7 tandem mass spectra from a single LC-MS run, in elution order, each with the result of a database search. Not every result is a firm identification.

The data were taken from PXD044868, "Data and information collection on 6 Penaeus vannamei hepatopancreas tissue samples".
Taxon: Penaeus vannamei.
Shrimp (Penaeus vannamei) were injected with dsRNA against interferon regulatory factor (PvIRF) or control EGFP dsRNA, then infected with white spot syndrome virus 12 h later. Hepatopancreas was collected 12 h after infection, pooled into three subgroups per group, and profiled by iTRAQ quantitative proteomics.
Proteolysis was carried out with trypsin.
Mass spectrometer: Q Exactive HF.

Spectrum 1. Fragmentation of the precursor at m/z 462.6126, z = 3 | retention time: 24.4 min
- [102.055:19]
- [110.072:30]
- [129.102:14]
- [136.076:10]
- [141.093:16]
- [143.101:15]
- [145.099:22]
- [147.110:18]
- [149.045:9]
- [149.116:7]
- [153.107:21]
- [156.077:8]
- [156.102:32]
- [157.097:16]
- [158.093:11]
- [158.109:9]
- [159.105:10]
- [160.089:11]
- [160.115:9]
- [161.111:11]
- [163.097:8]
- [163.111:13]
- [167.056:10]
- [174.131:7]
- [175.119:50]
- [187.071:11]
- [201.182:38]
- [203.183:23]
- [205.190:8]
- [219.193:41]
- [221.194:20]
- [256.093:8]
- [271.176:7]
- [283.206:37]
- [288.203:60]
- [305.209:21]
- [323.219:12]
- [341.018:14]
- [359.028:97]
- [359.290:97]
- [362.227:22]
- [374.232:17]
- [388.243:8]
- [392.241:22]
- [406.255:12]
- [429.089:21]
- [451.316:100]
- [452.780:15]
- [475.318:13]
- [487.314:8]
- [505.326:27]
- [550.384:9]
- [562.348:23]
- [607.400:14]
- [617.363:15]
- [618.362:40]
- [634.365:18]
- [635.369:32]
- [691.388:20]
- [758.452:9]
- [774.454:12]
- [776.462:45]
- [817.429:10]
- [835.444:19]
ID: [iTRAQ8plex]-SLGESGVK[iTRAQ8plex] with an M+1 precursor
Est. probability: 0.99
Could also be: n/a
Elemental formula: C46[13C]14H105N15[15N]2O19 | Source protein: UPF0538 protein C2orf76-like protein (C7M84_017807, A0A423SJB3) | Protein positions: 98-105 | Residues the ladder does not order: none
Peak labels: 451.316 (y(1)) | 550.384 (y(2)) | 607.400 (y(3)) | 392.241 (b(1)) | 505.326 (b(2)) | 562.348 (b(3)) | 691.388 (b(4)) | 835.444 (b(6)) | 487.314 (b(2)-H2O) | 817.429 (b(6)-H2O) | 102.055 (immonium E) | 305.209 (tag ion)

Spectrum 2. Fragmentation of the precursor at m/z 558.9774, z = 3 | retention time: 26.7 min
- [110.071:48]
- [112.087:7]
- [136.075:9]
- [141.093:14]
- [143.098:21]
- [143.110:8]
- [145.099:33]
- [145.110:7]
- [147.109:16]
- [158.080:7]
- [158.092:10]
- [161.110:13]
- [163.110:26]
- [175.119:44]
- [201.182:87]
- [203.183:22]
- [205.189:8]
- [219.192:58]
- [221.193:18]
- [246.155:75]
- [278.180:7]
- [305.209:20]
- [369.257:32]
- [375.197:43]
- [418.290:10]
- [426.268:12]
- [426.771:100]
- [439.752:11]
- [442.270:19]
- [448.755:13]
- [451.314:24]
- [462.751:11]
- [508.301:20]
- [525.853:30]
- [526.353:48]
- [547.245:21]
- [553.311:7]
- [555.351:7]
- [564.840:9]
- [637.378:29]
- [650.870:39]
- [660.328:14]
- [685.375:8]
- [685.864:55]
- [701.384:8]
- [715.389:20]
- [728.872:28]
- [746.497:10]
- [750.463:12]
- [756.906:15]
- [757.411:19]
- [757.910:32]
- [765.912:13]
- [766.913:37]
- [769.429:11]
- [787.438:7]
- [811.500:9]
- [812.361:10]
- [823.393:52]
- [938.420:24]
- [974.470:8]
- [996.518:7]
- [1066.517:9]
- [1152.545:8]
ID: [iTRAQ8plex]-K[iTRAQ8plex]DYLGDEAR
Est. probability: 0.99
Could also be: n/a
Elemental formula: C59[13C]14H119N19[15N]2O23 | Source protein: Deoxyhypusine hydroxylase (C7M84_001682, A0A3R7PQN5) | Protein positions: 217-225 | Specificity: one end was not made by the enzyme | Residues the ladder does not order: G5-D6
Peak labels: 175.119 (y(1)) | 246.155 (y(2)) | 375.197 (y(3)) | 547.245 (y(5)) | 660.328 (y(6)) | 823.393 (y(7)) | 938.420 (y(8)) | 369.257 (b(1)++) | 426.771 (b(2)++) | 508.301 (b(3)++) | 564.840 (b(4)++) | 650.870 (b(6)++) | 715.389 (b(7)++) | 158.092 (y(1)-NH3) | 553.311 (prec-NH3+++) | 112.087 (immonium R-NH3) | 136.075 (immonium Y) | 305.209 (tag ion)

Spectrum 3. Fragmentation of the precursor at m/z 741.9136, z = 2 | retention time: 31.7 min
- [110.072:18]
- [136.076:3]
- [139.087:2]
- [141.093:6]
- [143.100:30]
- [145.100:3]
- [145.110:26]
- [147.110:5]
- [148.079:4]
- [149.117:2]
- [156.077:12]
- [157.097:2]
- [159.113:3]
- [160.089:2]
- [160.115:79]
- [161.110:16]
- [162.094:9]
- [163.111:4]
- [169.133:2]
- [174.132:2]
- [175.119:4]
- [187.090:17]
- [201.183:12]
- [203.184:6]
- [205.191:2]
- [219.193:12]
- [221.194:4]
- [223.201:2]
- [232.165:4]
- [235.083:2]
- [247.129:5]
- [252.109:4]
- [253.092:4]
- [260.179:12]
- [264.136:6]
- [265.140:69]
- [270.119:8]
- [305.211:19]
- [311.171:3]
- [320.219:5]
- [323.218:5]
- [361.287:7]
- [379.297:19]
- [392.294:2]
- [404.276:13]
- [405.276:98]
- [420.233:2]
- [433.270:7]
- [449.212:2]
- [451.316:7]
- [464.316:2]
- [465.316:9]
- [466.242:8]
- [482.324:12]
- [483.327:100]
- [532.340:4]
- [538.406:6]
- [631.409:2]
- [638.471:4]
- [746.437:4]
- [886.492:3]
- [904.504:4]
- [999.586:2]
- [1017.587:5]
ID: [iTRAQ8plex]-QVVDGTLPVNH
Est. probability: 0.95
Could also be: n/a
Elemental formula: C58[13C]7H107N18[15N]O20 | Source protein: 26S proteasome non-ATPase regulatory subunit 7 (C7M84_022601, A0A423U670) | Protein positions: 217-227 | Specificity: one end was not made by the enzyme | Residues the ladder does not order: G5-T6, P8-V9
Peak labels: 156.077 (y(1)) | 270.119 (y(2)) | 466.242 (y(4)) | 433.270 (b(1)) | 532.340 (b(2)) | 631.409 (b(3)) | 746.437 (b(4)) | 904.504 (b(6)) | 1017.587 (b(7)) | 252.109 (y(2)-H2O) | 253.092 (y(2)-NH3) | 449.212 (y(4)-NH3) | 886.492 (b(6)-H2O) | 999.586 (b(7)-H2O) | 405.276 (a(1)) | 311.171 (int. PVN) | 110.072 (immonium H) | 305.211 (tag ion)

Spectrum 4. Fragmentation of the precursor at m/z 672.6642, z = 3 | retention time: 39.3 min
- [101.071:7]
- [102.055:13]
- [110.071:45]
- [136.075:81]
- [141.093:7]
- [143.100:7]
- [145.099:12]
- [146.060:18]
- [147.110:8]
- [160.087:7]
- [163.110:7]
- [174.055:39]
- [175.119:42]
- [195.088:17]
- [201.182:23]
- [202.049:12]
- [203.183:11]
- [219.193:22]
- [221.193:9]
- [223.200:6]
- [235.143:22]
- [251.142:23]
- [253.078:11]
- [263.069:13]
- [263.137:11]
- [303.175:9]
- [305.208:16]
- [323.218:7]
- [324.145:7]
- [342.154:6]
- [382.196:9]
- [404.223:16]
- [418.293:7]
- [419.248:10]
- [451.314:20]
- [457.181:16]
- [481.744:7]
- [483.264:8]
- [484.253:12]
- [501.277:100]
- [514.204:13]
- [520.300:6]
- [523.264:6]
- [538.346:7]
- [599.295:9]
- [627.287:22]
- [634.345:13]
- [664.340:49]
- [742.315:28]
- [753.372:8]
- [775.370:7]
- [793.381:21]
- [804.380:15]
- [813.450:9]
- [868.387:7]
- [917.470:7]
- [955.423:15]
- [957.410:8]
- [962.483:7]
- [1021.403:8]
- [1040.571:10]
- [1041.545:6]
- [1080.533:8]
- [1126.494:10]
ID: [iTRAQ8plex]-GSANEQAVSDMVNYAR
Est. probability: 0.95
Could also be: n/a
Elemental formula: C76[13C]7H134N25[15N]O30S | Specificity: one end was not made by the enzyme | Residues the ladder does not order: G1-A3, E5-A7, M11-V12, N13-A15
Peak labels: 175.119 (y(1)) | 523.264 (y(4)) | 753.372 (y(6)) | 868.387 (y(7)) | 955.423 (y(8)) | 520.300 (b(3)) | 634.345 (b(4)) | 962.483 (b(7)) | 775.370 (y(14)-H2O++) | 101.071 (immonium Q) | 102.055 (immonium E) | 136.075 (immonium Y)

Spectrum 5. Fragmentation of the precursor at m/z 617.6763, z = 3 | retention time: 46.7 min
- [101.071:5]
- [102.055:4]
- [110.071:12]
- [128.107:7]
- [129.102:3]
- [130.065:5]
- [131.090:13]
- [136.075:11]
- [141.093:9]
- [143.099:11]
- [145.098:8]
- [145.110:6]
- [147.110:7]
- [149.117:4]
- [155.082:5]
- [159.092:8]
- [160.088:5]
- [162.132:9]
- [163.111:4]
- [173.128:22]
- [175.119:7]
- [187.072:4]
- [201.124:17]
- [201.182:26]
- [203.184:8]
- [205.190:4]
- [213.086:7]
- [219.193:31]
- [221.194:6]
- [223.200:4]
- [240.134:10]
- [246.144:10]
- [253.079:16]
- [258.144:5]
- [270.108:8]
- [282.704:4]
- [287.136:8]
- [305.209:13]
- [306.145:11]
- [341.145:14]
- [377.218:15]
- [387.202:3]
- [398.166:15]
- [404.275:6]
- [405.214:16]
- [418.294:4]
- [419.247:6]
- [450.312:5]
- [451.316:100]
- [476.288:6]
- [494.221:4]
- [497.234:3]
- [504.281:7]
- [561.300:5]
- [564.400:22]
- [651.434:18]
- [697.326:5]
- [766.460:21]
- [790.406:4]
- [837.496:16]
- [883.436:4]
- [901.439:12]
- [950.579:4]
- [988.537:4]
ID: VTGFVGPDQLADSLK[iTRAQ8plex]
Est. probability: 0.99
Could also be: n/a
Elemental formula: C76[13C]7H135N20[15N]O26 | Source protein: Malate dehydrogenase (C7M84_009706, A0A423T5Y1) | Protein positions: 81-95 | Residues the ladder does not order: V1-T2, P7-Q9
Peak labels: 451.316 (y(1)) | 564.400 (y(2)) | 282.704 (y(2)++) | 651.434 (y(3)) | 766.460 (y(4)) | 837.496 (y(5)) | 419.247 (y(5)++) | 950.579 (y(6)) | 201.124 (b(2)) | 258.144 (b(3)) | 405.214 (b(4)) | 504.281 (b(5)) | 561.300 (b(6)) | 901.439 (b(9)) | 240.134 (b(3)-H2O) | 387.202 (b(4)-H2O) | 883.436 (b(9)-H2O) | 173.128 (a(2)) | 377.218 (a(4)) | 476.288 (a(5)) | 155.082 (int. GP) | 187.072 (int. AD) | 213.086 (int. PD) | 270.108 (int. GPD) | 306.145 (int. TGF) | 341.145 (int. PDQ) | 398.166 (int. GPDQ) | 101.071 (immonium Q)

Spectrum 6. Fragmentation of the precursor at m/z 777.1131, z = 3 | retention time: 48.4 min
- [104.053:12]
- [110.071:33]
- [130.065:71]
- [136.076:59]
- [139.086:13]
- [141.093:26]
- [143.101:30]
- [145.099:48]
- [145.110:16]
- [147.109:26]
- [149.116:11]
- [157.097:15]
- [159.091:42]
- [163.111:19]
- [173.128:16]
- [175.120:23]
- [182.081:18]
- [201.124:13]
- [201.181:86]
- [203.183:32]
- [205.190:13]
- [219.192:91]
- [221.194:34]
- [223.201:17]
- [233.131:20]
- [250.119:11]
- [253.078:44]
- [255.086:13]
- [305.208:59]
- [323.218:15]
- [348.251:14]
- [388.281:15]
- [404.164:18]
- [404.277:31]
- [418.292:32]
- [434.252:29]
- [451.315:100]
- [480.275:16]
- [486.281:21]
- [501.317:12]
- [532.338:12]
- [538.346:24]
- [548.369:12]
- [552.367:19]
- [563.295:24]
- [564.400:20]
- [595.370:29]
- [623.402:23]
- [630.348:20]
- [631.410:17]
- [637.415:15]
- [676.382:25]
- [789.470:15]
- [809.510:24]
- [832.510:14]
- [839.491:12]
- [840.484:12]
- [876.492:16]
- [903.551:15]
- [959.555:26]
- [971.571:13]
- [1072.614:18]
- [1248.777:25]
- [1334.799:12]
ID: [iTRAQ8plex]-VGAVAQEIN[Deamidated]SFVSVATK[iTRAQ8plex]
Est. probability: 0.50
Could also be: [iTRAQ8plex]-VGAVAQEINSFVSVATK[iTRAQ8plex] with an M+1 precursor, probability 0.35
Deamidation and a 13C precursor both add about 1 Da.
Peak labels for the leading candidate: 451.315 (y(1)) | 552.367 (y(2)) | 623.402 (y(3)) | 809.510 (y(5)) | 404.277 (b(1)) | 532.338 (b(3)) | 631.410 (b(4)) | 959.555 (b(7)) | 1072.614 (b(8))

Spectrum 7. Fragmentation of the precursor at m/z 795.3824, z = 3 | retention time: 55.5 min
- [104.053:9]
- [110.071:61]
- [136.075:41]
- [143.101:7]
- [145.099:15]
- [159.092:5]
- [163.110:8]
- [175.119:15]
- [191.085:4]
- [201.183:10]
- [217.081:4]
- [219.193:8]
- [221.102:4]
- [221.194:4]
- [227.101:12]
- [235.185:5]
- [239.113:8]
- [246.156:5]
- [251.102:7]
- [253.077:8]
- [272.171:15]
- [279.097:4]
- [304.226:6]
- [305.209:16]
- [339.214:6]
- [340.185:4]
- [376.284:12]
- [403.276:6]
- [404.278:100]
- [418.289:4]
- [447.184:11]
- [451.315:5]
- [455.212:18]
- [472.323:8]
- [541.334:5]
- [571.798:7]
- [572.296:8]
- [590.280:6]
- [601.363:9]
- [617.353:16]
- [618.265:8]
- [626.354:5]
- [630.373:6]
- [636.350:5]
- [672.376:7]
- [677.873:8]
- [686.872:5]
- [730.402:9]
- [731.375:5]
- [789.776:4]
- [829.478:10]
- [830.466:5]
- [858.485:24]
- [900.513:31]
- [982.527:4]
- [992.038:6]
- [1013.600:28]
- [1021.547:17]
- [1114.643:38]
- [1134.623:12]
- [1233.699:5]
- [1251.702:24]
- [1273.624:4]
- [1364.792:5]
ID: [iTRAQ8plex]-HVMPFPEMPSFDVTESMV
Est. probability: 0.35
Could also be: n/a
Peak labels: 541.334 (b(2)) | 672.376 (b(3)) | 571.798 (b(7)++) | 1273.624 (b(8)) | 447.184 (y(4)-H2O) | 104.053 (immonium M) | 110.071 (immonium H) | 572.296 (b(7)++ isotope)